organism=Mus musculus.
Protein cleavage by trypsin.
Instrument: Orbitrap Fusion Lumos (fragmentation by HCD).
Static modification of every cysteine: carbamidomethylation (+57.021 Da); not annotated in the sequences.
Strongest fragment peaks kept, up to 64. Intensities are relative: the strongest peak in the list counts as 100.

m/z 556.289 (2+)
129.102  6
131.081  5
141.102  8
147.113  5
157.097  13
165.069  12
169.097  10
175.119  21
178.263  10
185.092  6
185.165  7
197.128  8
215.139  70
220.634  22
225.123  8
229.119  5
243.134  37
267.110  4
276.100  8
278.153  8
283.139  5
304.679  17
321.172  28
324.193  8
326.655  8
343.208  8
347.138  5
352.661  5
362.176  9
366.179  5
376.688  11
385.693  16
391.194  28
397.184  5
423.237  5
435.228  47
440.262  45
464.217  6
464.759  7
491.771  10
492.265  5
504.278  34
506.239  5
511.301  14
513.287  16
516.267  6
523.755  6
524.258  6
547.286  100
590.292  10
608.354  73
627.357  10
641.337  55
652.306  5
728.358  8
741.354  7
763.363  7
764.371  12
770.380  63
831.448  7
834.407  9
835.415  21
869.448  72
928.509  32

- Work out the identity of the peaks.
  {"175.12": "y1", "215.14": "a2", "225.12": "b2-18", "229.12": "internal VE", "243.13": "b2", "267.11": "internal EH", "321.17": "y5^2", "324.19": "b3-18", "366.18": "internal VEH", "376.69": "y6-18^2", "385.69": "y6^2", "391.19": "y3", "435.23": "y7^2", "491.77": "y8^2", "504.28": "y4", "547.29": "p-18^2", "590.29": "b5-18", "641.34": "y5", "770.38": "y6", "869.45": "y7"}

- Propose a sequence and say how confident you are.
  EIVEHLSER
Est. probability: 99%
Also possible: -
Likely also present: M(ox)QAGEIGEMK (2+), giving y1 147.11, b2 276.10, y2 278.15, b3 347.14, y4 464.22, y7 763.36, y8 834.41